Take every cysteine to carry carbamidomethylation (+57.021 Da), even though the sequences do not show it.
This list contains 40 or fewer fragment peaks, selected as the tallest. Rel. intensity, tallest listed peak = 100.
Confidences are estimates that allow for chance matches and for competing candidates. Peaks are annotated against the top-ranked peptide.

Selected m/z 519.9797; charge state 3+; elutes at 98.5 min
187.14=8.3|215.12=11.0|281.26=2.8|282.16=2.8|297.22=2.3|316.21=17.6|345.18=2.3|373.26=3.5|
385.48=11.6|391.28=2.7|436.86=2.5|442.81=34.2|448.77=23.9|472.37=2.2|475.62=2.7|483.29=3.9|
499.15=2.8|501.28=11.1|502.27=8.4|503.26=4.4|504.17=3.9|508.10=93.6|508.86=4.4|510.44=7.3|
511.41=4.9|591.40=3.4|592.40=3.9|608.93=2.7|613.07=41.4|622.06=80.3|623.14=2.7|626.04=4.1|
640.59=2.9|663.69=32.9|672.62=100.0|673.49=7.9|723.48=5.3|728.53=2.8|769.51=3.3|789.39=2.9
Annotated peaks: 672.62 = y(6) or y(12)(2+); 622.06 = y(11)(2+); 613.07 = y(11)-H2O(2+); 663.69 = y(12)-H2O(2+); 448.77 = y(12)(3+); 316.21 = b(3); 385.48 = y(7)(2+); 215.12 = b(2); 187.14 = a(2); 769.51 = y(7); 789.39 = b(7); 472.37 = y(4)
ID: DVTPTKFPTVLVIK [90%]
Molecular formula: C74H124N16O20; Monoisotopic mass: 1556.9178 Da; Error: -0.3 ppm; Explained intensity: 59%; Observed mass: 1556.917 Da; Residues the ladder does not order: D1-V2, P4-F7, P8-V10, L11-K14

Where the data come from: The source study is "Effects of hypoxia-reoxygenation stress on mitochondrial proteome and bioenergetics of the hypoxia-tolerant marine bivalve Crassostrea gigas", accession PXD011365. Source species: Magallana gigas. Recorded for this sample: material: gill mitochondria; extract: phosphoprotein-enriched mitochondrial proteins. Digest: trypsin. Fragmentation: CID. Fragment m/z values are accurate only to about 0.5.